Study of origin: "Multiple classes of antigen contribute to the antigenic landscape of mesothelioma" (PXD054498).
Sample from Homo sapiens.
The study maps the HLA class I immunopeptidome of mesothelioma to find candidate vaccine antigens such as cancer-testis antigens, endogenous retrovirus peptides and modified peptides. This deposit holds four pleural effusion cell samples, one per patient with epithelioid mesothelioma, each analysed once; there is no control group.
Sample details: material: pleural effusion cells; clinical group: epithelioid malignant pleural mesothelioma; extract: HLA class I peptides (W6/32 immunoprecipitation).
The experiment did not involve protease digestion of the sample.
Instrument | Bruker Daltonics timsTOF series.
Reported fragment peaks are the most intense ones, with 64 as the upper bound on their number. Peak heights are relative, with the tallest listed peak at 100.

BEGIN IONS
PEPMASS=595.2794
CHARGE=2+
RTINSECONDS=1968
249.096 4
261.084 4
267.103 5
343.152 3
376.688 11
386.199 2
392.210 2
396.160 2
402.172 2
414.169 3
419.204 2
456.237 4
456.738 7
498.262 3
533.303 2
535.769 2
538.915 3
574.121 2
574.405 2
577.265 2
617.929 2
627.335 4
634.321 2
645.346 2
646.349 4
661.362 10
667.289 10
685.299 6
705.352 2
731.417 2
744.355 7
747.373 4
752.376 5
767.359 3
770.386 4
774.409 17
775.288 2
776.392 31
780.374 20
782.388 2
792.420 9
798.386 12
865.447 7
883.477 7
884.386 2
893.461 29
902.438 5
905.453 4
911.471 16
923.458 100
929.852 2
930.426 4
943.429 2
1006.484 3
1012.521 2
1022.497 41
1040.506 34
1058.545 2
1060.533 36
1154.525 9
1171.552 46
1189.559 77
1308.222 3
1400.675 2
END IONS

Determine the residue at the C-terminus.
That is methionine (M).

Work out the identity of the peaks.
{"y5": 661.362, "y6": 776.392, "y7": 923.458, "y8": 1060.533, "b2": 267.103, "b3": 414.169, "b5": 685.299, "b5(2+)": 343.152, "b6": 798.386, "b7": 911.471, "b7(2+)": 456.237, "b8": 1040.506, "y2-18": 261.084, "y7-18": 905.453, "b2-18": 249.096, "b3-18": 396.160, "b5-18": 667.289, "b6-18": 780.374, "b7-18": 893.461, "b8-18": 1022.497, "a6": 770.386, "a7": 883.477, "a8": 1012.521, "precursor": 1189.559, "FDR internal": 419.204}

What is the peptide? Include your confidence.
EHFDRILEM
ID confidence: 0.99
Close rivals: none found

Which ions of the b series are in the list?
b2, b3, b5, b6, b7 and b8.

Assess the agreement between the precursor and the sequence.
Theory gives m/z 595.2871; the error is then -13.0 ppm.

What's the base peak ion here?
The peak at m/z 923.458 belongs to y7, i.e. the last 7 residues (FDRILEM), charge 1+.

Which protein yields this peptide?
Inositol polyphosphate 5-phosphatase K (INPP5K, Q9BT40), residues 162 to 170.